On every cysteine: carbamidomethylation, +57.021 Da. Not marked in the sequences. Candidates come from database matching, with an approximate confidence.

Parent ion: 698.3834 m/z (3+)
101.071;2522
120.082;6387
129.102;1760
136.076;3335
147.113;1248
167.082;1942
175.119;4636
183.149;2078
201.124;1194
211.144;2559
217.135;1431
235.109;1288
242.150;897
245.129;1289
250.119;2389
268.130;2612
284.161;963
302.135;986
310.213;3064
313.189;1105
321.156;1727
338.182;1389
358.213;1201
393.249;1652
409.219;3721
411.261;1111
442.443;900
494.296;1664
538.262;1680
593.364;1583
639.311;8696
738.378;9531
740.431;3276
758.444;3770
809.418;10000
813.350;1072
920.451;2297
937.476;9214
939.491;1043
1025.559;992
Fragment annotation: y1 at 175.119 | y2 at 338.182 | y3 at 409.219 | y4 at 538.262 | y5 at 639.311 | y6 at 738.378 | y7 at 809.418 | y8 at 937.476 | b2 at 245.129 | b3 at 358.213 | b7 at 758.444 | y2-NH3 at 321.156 | y8-NH3 at 920.451 | b7-H2O at 740.431 | b10-H2O at 1025.559 | a2 at 217.135 | int PI-CO at 183.149 | int VT at 201.124 | int PI at 211.144 | int AY at 235.109 | int IQ at 242.150 | int VPS at 284.161 | int TEA at 302.135 | int PIV at 310.213 | int IQA at 313.189 | int PIVT at 411.261 | imm. Q at 101.071 | imm. F at 120.082 | imm. Y at 136.076
Peptide call: FPIVTTVPSTIQAVTEAYR - confident
Modified residues: none
Explained intensity: 84%
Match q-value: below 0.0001

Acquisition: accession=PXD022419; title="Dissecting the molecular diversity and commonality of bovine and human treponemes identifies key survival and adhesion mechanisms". Sample details: material: cell pellet. The sample was digested using trypsin. MS/MS acquired on Q Exactive.